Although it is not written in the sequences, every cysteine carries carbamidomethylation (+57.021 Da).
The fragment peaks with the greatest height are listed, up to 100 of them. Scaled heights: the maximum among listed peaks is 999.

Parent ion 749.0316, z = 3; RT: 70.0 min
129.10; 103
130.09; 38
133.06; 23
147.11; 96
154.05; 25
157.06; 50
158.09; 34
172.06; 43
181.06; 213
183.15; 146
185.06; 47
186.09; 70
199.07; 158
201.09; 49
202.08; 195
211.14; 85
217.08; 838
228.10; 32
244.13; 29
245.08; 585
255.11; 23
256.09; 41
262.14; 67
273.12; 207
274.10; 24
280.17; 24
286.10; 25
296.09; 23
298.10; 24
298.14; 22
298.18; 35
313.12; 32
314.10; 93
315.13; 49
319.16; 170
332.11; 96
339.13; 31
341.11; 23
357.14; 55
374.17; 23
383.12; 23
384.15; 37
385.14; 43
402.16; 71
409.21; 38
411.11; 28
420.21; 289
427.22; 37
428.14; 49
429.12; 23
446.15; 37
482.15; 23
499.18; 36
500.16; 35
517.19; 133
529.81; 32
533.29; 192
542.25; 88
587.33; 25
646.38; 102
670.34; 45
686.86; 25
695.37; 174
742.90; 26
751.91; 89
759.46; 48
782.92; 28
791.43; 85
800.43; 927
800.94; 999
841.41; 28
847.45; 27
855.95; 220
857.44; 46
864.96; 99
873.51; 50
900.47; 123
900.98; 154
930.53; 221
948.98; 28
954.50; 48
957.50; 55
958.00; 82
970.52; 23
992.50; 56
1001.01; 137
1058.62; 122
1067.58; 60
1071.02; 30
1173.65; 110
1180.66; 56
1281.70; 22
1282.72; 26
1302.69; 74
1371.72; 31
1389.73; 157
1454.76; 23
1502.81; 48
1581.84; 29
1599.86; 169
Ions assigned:
800.94,y15^2+ isotope
800.43,y15^2+
217.08,a2
245.08,b2
420.21,y4
930.53,y9
855.95,y16-H2O^2+
273.12,internal SNA
202.08,internal SN
533.29,y5
695.37,y13^2+
319.16,y3
1599.86,y15
1389.73,y13
900.98,y17^2+ isotope
183.15,internal PL-CO
1001.01,y19^2+
517.19,b5
900.47,y17^2+
1058.62,y10
1173.65,y11
129.10,y1-H2O
646.38,y6
864.96,y16^2+
147.11,y1
332.11,b3
314.10,b3-H2O
751.91,y14^2+
542.25,internal PLSED
211.14,internal PL
791.43,y15-H2O^2+
958.00,y18^2+ isotope
1302.69,y12
402.16,internal ESNA
186.09,internal NA
262.14,y2
992.50,y19-NH3^2+
957.50,y18^2+
873.51,y8
315.13,internal NAE
428.14,b4-H2O
201.09,internal AE
1502.81,y14
759.46,y7
670.34,internal PLSEDK
256.09,internal TGD-H2O
130.09,y1-NH3
446.15,b4
427.22,internal EPLS
499.18,b5-H2O
500.16,b5-NH3
298.18,internal PLS
158.09,internal NA-CO
529.81,y10^2+
1371.72,y13-H2O
1581.84,y15-H2O
244.13,y2-H2O
948.98,y18-NH3^2+
742.90,y14-H2O^2+
587.33,y11^2+
274.10,internal TGD
280.17,internal PLS-H2O
429.12,b4-NH3
255.11,internal SNA-H2O
298.14,internal AEP
Candidates: {"DESNAEPLSEDKGNLLLTGDK": "99%"}
Chemical formula: C93H153N25O39; Precursor mass error: -1.2 ppm; Precursor neutral mass: 2244.073 Da; Order taken from the database: D1-E2

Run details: Digestion was done with Asp-N. Spectra were acquired by HCD fragmentation; the instrument was Orbitrap Exploris 480.